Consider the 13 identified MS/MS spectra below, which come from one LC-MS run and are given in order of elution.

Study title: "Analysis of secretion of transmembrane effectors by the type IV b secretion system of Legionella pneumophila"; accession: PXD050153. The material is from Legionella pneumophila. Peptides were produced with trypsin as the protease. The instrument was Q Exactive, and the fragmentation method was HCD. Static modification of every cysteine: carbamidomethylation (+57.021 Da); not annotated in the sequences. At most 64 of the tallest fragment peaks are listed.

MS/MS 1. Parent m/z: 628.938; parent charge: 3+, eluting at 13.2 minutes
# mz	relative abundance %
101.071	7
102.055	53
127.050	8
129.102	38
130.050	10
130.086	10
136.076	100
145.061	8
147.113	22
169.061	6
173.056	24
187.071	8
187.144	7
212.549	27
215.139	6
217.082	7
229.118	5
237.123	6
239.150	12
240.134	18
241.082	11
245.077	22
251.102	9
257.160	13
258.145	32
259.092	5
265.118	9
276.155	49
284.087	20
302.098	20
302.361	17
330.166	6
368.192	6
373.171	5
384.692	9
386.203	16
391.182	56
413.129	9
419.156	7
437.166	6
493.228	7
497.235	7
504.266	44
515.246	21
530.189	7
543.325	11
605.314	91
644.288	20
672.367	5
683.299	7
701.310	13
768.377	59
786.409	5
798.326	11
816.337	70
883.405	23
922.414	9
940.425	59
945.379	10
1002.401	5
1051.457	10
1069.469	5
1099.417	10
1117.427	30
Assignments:
immonium Q 101.071
immonium E 102.055
y1-H2O 129.102
y1-NH3 130.086
immonium Y 136.076
int(GD-CO) 145.061
y1 147.113
int(EG-H2O) 169.061
int(GD) 173.056
int(EG) 187.071
int(TI-CO) 187.144
int(TI) 215.139
int(DE-CO) 217.082
int(ID) 229.118
int(YT-CO) 237.123
b2-H2O 239.150
b2-NH3 240.134
int(EE-H2O) 241.082
int(DE) 245.077
b2 257.160
y2-H2O 258.145
int(EE) 259.092
int(YT) 265.118
y2 276.155
int(EGD-H2O) 284.087
int(EGD) 302.098
int(TID) 330.166
b3-H2O 368.192
y3-H2O 373.171
y6++ 384.692
b3 386.203
y3 391.182
int(GDYT) 437.166
int(DYTI) 493.228
b4-H2O 497.235
y4 504.266
b4 515.246
y5 605.314
b5 644.288
b6-H2O 683.299
b6 701.310
y6 768.377
b7-H2O 798.326
b7 816.337
y7 883.405
y8-H2O 922.414
y8 940.425
b8 945.379
b9 1002.401
y9-H2O 1051.457
y9 1069.469
b10-H2O 1099.417
b10 1117.427
Interpretation: KQEEEGDEGDYTIDEK [0.99]

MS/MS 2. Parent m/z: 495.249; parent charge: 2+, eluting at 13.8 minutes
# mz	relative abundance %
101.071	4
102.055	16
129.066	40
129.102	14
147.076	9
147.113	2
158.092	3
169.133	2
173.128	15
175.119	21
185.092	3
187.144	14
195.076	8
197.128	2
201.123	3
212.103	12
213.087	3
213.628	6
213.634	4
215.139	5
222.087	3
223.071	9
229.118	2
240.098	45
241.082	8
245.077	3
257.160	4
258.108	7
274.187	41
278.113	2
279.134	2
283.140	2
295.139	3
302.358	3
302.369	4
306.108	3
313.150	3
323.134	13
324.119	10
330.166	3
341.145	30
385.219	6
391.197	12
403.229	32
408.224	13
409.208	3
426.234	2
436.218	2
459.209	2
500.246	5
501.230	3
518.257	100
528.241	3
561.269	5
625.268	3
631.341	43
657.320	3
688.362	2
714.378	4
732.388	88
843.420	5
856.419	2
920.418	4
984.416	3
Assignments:
immonium Q 101.071
a1 102.055
y1-NH3 158.092
y1 175.119
int(TL-CO) 187.144
int(TL-H2O) 197.128
int(LD-CO) 201.123
int(TL) 215.139
int(LD) 229.118
b2-H2O 240.098
b2-NH3 241.082
int(DE) 245.077
y2-NH3 257.160
b2 258.108
y2 274.187
int(TLD) 330.166
b3-H2O 341.145
y3-H2O 385.219
y3 403.229
int(TLDE) 459.209
y4-H2O 500.246
y4-NH3 501.230
y4 518.257
y5 631.341
y6-H2O 714.378
y6 732.388
y7-NH3 843.420
Interpretation: EQTLDEVR [0.99]

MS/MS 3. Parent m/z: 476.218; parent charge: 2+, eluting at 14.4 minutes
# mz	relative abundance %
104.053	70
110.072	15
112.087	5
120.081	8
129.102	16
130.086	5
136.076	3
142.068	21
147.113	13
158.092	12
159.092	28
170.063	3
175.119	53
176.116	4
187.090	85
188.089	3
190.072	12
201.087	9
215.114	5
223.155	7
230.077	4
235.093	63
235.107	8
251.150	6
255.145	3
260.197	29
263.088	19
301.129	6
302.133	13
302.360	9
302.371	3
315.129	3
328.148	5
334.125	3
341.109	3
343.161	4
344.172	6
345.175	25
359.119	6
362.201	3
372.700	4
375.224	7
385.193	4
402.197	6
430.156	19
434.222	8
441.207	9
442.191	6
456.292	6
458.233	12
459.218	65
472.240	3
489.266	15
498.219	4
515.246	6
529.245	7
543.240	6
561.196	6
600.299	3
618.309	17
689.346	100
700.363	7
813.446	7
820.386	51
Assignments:
immonium M 104.053
y1-H2O 129.102
y1-NH3 130.086
y1 147.113
int(AE) 201.087
int(ND) 230.077
a2 235.093
y2 260.197
b2 263.088
int(AEN) 315.129
b3 334.125
int(END-H2O) 341.109
int(NDL) 343.161
y6++ 345.175
int(END) 359.119
y3 375.224
int(AEND) 430.156
y4-NH3 472.240
y4 489.266
y5-H2O 600.299
y5 618.309
y6 689.346
y7 820.386
Interpretation: MMAENDLK [0.99]

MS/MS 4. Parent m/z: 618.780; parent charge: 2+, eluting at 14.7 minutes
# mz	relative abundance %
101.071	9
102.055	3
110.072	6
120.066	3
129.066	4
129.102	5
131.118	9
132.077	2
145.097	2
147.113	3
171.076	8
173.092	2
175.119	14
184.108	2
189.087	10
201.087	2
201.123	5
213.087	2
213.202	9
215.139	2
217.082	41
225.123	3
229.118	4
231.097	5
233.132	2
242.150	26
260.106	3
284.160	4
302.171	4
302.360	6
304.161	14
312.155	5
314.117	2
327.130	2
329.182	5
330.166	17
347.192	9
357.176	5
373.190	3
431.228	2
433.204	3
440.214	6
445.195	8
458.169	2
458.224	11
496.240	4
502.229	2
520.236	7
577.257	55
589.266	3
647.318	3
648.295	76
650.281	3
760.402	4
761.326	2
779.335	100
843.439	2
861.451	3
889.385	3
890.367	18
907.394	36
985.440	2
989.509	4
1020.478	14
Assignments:
immonium Q 101.071
immonium E 102.055
int(AG) 129.066
y1 175.119
a2 189.087
int(DL-CO) 201.123
b2 217.082
int(DL) 229.118
int(LQ) 242.150
int(QM) 260.106
a3 302.171
y2 304.161
b3-H2O 312.155
b3 330.166
int(DLQ) 357.176
int(LQM) 373.190
y3 433.204
b4-H2O 440.214
y8-H2O++ 445.195
b4 458.224
y4-H2O 502.229
y4 520.236
y5 577.257
b5 589.266
y6 648.295
y7-H2O 761.326
y7 779.335
y8-H2O 889.385
y8-NH3 890.367
y8 907.394
y9 1020.478
Interpretation: TDLQMAGSEER [0.99]

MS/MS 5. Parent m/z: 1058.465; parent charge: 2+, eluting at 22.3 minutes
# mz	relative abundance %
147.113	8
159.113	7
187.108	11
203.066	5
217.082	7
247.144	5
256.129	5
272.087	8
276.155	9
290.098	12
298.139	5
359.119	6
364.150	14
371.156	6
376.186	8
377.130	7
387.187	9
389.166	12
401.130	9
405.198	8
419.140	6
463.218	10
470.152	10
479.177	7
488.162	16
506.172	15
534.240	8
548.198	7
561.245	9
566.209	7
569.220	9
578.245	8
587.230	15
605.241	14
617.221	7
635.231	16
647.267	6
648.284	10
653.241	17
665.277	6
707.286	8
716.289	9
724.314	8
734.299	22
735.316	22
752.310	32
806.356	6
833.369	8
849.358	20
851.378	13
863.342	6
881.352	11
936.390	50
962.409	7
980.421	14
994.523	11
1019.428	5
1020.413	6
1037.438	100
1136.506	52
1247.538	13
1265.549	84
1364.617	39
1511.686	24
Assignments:
y1 147.113
a2 159.113
b2 187.108
int(SD) 203.066
int(SE) 217.082
int(FV) 247.144
b3-H2O 256.129
int(SSD-H2O) 272.087
y2 276.155
int(SSD) 290.098
int(SEF) 364.150
b4-H2O 371.156
int(EFV) 376.186
int(SSDS) 377.130
y3-H2O 387.187
b4 389.166
y3 405.198
int(SDSE) 419.140
int(SEFV) 463.218
int(DSEF) 479.177
y4 534.240
b6-H2O 587.230
b6 605.241
y5 648.284
a7 724.314
b7-H2O 734.299
y6 735.316
b7 752.310
b8-H2O 833.369
y7 849.358
b8 851.378
y8 936.390
b9-H2O 962.409
b9 980.421
y9-H2O 1019.428
y9-NH3 1020.413
y9 1037.438
y10 1136.506
y11-H2O 1247.538
y11 1265.549
y12 1364.617
y13 1511.686
Interpretation: VSSDSEFVEVTSNSNEEEK [0.99]

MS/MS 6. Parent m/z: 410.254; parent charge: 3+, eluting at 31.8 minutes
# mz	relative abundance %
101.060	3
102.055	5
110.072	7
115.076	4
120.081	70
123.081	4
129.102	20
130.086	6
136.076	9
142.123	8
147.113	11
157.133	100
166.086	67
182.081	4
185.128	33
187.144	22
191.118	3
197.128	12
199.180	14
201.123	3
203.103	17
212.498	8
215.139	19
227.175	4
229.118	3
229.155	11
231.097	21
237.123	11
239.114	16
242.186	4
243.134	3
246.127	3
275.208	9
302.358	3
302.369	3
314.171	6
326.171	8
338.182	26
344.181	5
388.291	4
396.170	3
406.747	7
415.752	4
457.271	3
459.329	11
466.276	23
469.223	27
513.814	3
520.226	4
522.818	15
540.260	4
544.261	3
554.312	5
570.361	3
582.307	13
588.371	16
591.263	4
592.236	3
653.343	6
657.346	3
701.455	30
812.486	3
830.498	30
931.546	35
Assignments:
immonium E 102.055
y1-H2O 129.102
y1-NH3 130.086
y1 147.113
a2 157.133
b2 185.128
int(IT-CO) 187.144
int(IT-H2O) 197.128
int(LI-CO) 199.180
int(TE-CO) 203.103
int(IT) 215.139
int(LI) 227.175
int(TE) 231.097
int(LK) 242.186
int(EL) 243.134
y2 275.208
int(LEA) 314.171
int(ITE-H2O) 326.171
int(ITE) 344.181
y3 388.291
y7-H2O++ 406.747
y7++ 415.752
y8-H2O++ 457.271
y4 459.329
y8++ 466.276
y9-H2O++ 513.814
y9++ 522.818
y5-H2O 570.361
y5 588.371
y6 701.455
y7-H2O 812.486
y7 830.498
y8 931.546
Interpretation: ALITELEALKK [0.99]

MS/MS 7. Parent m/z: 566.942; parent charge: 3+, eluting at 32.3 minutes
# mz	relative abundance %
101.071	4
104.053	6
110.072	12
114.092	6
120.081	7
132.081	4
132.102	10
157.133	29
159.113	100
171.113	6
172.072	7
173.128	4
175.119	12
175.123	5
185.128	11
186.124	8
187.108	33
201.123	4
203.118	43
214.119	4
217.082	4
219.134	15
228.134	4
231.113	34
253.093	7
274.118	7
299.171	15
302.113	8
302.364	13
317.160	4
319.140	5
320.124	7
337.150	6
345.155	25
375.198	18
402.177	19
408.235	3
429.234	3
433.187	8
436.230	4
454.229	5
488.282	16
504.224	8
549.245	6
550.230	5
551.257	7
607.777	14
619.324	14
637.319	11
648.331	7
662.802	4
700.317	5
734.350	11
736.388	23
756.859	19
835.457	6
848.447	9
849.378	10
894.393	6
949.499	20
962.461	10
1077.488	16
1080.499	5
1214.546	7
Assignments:
immonium Q 101.071
immonium M 104.053
immonium H 110.072
a2 159.113
int(LG) 171.113
y1 175.119
b2 187.108
int(HD) 253.093
y3 375.198
int(LGQH) 436.230
y4 488.282
y10++ 607.777
y5 619.324
y12++ 700.317
y6 734.350
y13++ 756.859
y7 849.378
y8 962.461
y9 1077.488
b10 1080.499
y10 1214.546
Interpretation: SVLGQHDLDDMLAER [0.99]
Likely also present: AINVVFDVEK [z=2] - b2 185.128, b3 299.171, y5 637.319, y6 736.388, y7 835.457, y8 949.499

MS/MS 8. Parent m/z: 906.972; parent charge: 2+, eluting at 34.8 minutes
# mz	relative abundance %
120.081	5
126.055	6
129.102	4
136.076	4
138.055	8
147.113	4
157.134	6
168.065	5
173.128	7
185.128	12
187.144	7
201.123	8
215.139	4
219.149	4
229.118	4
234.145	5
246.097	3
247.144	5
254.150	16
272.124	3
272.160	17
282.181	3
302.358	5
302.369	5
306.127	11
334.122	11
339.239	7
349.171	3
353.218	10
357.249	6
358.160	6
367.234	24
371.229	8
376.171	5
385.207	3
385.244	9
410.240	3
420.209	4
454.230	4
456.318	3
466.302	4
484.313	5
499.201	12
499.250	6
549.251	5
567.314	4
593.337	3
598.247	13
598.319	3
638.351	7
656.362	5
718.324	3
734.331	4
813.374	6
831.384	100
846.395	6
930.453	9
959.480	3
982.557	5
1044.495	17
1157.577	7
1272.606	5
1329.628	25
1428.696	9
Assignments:
y1-H2O 129.102
y1 147.113
a2 157.134
int(LS-CO) 173.128
b2 185.128
int(LS) 201.123
int(DI) 229.118
y2 234.145
b3-H2O 254.150
int(VGD) 272.124
b3 272.160
y3 349.171
a4 357.249
b4-H2O 367.234
int(IVGD) 385.207
b4 385.244
y4 420.209
a5 456.318
b5-H2O 466.302
b5 484.313
y5 549.251
int(PGQEAD) 598.247
b7-H2O 638.351
b7 656.362
y7 734.331
y8-H2O 813.374
y8 831.384
y9 930.453
b10 982.557
y10 1044.495
y11 1157.577
y12 1272.606
y13 1329.628
y14 1428.696
Interpretation: ALSIVGDINVPGQEADSK [0.99]

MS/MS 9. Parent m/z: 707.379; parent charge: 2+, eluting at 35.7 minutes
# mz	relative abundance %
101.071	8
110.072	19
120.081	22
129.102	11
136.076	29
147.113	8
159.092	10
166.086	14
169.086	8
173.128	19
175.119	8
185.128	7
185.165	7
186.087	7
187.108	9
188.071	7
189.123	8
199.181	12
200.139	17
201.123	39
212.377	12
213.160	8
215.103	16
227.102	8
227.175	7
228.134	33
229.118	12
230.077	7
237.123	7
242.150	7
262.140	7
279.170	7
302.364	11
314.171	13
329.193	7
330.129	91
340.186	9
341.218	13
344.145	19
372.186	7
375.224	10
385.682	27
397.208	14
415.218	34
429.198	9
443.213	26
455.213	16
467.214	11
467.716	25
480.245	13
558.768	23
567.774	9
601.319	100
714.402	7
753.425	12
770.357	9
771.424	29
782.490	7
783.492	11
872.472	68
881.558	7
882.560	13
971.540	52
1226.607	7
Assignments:
y1-H2O 129.102
y1 147.113
a2 187.108
b2 215.103
y2 262.140
b3 330.129
int(IPE) 340.186
int(DDI) 344.145
y3 375.224
int(GIPE) 397.208
a4 415.218
b4 443.213
int(PELD) 455.213
y5 601.319
y6 714.402
y7 771.424
y8 872.472
y9 971.540
Interpretation: VDDIVTGIPELDK [0.99]

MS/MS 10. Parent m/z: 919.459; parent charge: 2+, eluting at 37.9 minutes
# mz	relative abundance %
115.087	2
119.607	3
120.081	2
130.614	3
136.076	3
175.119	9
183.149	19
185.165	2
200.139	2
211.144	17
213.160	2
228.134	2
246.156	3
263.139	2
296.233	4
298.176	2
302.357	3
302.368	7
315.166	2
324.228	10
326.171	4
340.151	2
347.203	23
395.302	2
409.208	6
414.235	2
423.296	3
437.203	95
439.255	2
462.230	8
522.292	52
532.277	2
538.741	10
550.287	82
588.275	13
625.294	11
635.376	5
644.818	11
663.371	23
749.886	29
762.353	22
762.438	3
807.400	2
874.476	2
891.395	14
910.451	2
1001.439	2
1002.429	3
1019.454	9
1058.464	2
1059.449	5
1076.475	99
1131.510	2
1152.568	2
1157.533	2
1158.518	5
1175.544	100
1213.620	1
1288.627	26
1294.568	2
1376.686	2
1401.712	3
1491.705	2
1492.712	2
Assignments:
immonium Y 136.076
y1 175.119
int(PL-CO) 183.149
int(IV-CO) 185.165
int(PL) 211.144
int(IV) 213.160
y2 246.156
int(PLI) 324.228
int(LDP) 326.171
b3 340.151
y3 347.203
a4 409.208
int(PLIV) 423.296
b4 437.203
int(LDPL) 439.255
y4 462.230
a5 522.292
b5-H2O 532.277
y9++ 538.741
b5 550.287
y10++ 588.275
y5 625.294
a6 635.376
y11++ 644.818
b6 663.371
y13++ 749.886
y6 762.353
b7 762.438
y14++ 807.400
y7 891.395
parent-H2O++ 910.451
y8-H2O 1001.439
y8-NH3 1002.429
y8 1019.454
y9-H2O 1058.464
y9-NH3 1059.449
y9 1076.475
y10-H2O 1157.533
y10-NH3 1158.518
y10 1175.544
b11 1213.620
y11 1288.627
b12 1376.686
y12 1401.712
b13 1491.705
b13 isotope 1492.712
Interpretation: (-17.03)-QLDPLIVGQEHYDTAR [0.99]

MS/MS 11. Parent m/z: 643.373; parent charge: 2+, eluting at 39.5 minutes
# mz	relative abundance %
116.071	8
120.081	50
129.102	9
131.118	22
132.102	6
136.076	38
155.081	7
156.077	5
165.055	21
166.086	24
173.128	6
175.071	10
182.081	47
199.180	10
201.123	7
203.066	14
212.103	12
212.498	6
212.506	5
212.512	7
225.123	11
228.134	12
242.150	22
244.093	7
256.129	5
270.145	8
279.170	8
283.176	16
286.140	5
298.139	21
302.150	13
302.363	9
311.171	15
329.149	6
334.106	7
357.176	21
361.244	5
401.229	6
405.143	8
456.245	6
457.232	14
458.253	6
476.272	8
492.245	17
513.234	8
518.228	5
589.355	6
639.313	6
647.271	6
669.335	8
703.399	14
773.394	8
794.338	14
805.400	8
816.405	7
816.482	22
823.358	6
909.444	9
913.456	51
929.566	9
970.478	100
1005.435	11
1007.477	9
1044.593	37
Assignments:
y1-H2O 129.102
b2-NH3 225.123
b2 242.150
b3 357.176
y3 361.244
y4 476.272
y5 589.355
y6 703.399
y7 816.482
y8 929.566
y9 1044.593
Interpretation: LQDILNIDLTK [0.99]

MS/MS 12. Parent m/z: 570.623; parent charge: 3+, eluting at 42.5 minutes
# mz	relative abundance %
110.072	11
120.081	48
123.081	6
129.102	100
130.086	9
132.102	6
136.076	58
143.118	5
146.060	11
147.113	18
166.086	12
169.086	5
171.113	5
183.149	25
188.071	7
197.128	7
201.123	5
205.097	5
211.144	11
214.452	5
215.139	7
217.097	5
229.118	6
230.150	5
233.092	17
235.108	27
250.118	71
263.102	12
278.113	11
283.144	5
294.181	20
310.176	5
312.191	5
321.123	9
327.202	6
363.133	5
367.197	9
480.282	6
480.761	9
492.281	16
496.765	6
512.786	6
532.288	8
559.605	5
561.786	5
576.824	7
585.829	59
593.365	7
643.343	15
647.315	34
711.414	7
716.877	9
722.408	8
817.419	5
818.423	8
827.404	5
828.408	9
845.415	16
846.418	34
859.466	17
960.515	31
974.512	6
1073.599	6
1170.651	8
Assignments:
immonium H 110.072
immonium F 120.081
y1-H2O 129.102
y1-NH3 130.086
immonium Y 136.076
int(LG-CO) 143.118
y1 147.113
int(LG) 171.113
int(PI-CO) 183.149
int(IT-H2O) 197.128
int(PI) 211.144
int(IT) 215.139
int(FD-CO) 235.108
a2 250.118
int(FD) 263.102
b2 278.113
int(PIT-H2O) 294.181
y2 310.176
int(PIT) 312.191
y3 367.197
y4 480.282
y8++ 480.761
y10-H2O++ 576.824
y10++ 585.829
y5 593.365
y11++ 643.343
y12++ 716.877
y6 722.408
y7 859.466
y8 960.515
y9 1073.599
y10 1170.651
Interpretation: NYFDPITHELLGYK [0.99]

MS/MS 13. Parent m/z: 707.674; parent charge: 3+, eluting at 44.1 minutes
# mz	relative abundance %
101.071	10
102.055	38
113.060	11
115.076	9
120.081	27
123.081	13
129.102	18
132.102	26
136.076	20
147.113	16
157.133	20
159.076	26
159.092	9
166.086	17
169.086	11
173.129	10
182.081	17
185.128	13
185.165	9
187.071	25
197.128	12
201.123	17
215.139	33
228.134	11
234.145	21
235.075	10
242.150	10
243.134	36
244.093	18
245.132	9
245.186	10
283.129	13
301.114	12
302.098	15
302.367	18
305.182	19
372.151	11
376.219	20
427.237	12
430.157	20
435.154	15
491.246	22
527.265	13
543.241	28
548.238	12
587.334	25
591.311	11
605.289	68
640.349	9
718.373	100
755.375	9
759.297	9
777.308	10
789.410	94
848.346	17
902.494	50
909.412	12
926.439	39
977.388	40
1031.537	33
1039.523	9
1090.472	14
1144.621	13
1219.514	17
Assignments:
immonium Q 101.071
immonium E 102.055
y1-H2O 129.102
y1 147.113
int(LA-CO) 157.133
a2 159.076
int(LS-CO) 173.129
int(LA) 185.128
b2 187.071
int(LS) 201.123
int(EI-CO) 215.139
int(IN) 228.134
y2 234.145
int(SM(+15.99)) 235.075
int(QL) 242.150
int(EI) 243.134
int(DQ) 244.093
int(NDA) 301.114
b3 302.098
y3 305.182
int(NDAA) 372.151
y4 376.219
b4 430.157
int(SM(+15.99)AE) 435.154
y5 491.246
b5 543.241
y6 605.289
y7 718.373
b7-H2O 759.297
b7 777.308
y8 789.410
b8 848.346
y9 902.494
b9 977.388
y10 1031.537
b10 1090.472
y11 1144.621
b11 1219.514
Interpretation: DADQLSM(+15.99)AEIELAINDAASK [0.99]